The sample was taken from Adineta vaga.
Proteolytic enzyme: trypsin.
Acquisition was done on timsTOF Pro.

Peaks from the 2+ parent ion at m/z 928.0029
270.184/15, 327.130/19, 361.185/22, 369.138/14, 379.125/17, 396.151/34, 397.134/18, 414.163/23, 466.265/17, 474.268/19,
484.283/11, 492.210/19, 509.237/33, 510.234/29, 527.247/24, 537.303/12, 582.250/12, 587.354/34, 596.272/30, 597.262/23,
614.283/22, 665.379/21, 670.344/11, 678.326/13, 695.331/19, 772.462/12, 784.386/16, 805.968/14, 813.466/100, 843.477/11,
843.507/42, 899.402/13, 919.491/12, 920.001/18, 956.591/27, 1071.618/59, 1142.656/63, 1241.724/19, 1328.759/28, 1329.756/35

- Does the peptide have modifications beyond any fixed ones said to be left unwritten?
  Yes, list carbamidomethylation on K12.

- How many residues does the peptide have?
  The peptide has 17 residues.

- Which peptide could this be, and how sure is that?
  DNPSLSVADIAK[+57.0215]LIGER, probability 0.90

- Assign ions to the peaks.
  327.13 -> b3; 361.19 -> y3; 396.15 -> b4-H2O; 397.13 -> b4-NH3; 414.16 -> b4; 474.27 -> y4; 509.24 -> b5-H2O; 527.25 -> b5; 587.35 -> y5; 596.27 -> b6-H2O; 614.28 -> b6; 695.33 -> b7-H2O; 772.46 -> y6; 784.39 -> b8; 813.47 -> y15²⁺; 843.51 -> y7; 919.49 -> precursor-NH3²⁺; 956.59 -> y8; 1071.62 -> y9; 1142.66 -> y10; 1241.72 -> y11; 1328.76 -> y12; 1329.76 -> y12+i

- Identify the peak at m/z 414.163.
  The ion b4 gives the peak at m/z 414.163; it corresponds to the first 4 residues (DNPS), charge 1+.

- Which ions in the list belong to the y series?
  y3, y4, y5, y6, y7, y8, y9, y10, y11, y12 and y15.